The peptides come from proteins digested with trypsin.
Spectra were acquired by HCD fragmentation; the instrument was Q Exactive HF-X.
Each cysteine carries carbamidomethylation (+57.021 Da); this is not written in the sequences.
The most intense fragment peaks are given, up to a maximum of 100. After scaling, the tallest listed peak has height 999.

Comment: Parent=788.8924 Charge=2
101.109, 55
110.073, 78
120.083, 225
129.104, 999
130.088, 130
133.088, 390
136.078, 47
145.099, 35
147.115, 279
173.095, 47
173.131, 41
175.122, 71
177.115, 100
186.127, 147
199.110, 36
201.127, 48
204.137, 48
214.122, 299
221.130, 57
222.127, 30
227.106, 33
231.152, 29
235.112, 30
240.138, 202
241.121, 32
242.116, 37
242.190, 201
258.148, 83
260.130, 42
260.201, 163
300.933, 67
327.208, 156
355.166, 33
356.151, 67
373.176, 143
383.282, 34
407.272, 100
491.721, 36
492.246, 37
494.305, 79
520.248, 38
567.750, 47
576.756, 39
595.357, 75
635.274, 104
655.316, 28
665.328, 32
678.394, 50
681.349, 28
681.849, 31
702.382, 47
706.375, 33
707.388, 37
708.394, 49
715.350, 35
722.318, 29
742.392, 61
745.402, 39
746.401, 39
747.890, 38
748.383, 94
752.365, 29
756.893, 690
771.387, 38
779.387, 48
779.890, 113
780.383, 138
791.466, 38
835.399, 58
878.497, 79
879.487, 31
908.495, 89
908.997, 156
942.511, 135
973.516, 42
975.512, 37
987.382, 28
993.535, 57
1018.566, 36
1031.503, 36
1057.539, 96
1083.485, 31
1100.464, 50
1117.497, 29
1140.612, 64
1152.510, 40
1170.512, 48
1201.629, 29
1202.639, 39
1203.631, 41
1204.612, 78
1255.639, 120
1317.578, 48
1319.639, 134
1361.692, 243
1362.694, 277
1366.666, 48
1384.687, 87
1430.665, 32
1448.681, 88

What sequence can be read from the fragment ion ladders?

The precursor is at m/z 788.8924, its charge is 2+, and its neutral mass is 1575.770 Da.

The y series goes from the C-terminus, and its starting value is water plus a proton (19.018):
y1 147.115: +128.097 = K
y2 260.201: +113.086 = L/I
y3 407.272: +147.071 = F
y4 494.305: +87.033 = S
y5 595.357: +101.052 = T
y6 742.392: +147.035 = M(+15.99)
y8 942.511: +200.119 = a gap consistent with L/I + S, or T + V
y9 1057.539: +115.028 = D
y10 1204.612: +147.073 = F
y11 1319.639: +115.027 = D
y12 1448.681: +129.042 = E
Beyond the last y ion, up to the whole peptide (MH+): 128.10 = K

For the b series, read from the N-terminus and start from a proton (1.007):
b2 258.148: +257.141 = a gap consistent with E + K, or R + T
b3 373.176: +115.028 = D
b4 520.248: +147.072 = F
b5 635.274: +115.026 = D
b6 722.318: +87.044 = S
b7 835.399: +113.081 = L/I
b9 1083.485: +248.086 = a gap consistent with M(+15.99) + T
b10 1170.512: +87.027 = S
b11 1317.578: +147.066 = F
b12 1430.665: +113.087 = L/I
Gap from the last b ion to MH+ - H2O: 128.10 = K

The matched peptide is KEDFDSLM(+15.99)TSFLK, calculated mass 1575.749 Da. These steps cannot tell L from I.

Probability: 0.99
Assignments: 129.104 [y1-H2O], 756.893 [precursor-CH4SO 2+], 147.115 [y1], 120.083 [imm F], 240.138 [b2-H2O], 242.190 [y2-H2O], 260.201 [y2], 373.176 [b3], 780.383 [precursor-NH3 2+], 942.511 [y8], 1319.639 [y11], 130.088 [y1-NH3], 1255.639 [y11-CH4SO], 779.890 [precursor-H2O 2+], 635.274 [b5], 407.272 [y3], 1057.539 [y9], 1448.681 [y12], 1384.687 [y12-CH4SO], 258.148 [b2], 494.305 [y4], 1204.612 [y10], 595.357 [y5], 356.151 [b3-NH3], 1140.612 [y10-CH4SO], 742.392 [y6], 835.399 [b7], 993.535 [y9-CH4SO], 101.109 [a1], 678.394 [y6-CH4SO], 1170.512 [b10], 1366.666 [b12-CH4SO], 1317.578 [b11], 1152.510 [b10-H2O], 576.756 [b10-H2O 2+], 520.248 [b4], 491.721 [b8 2+], 355.166 [b3-H2O], 1430.665 [b12], 241.121 [b2-NH3], 1083.485 [b9], 722.318 [b6]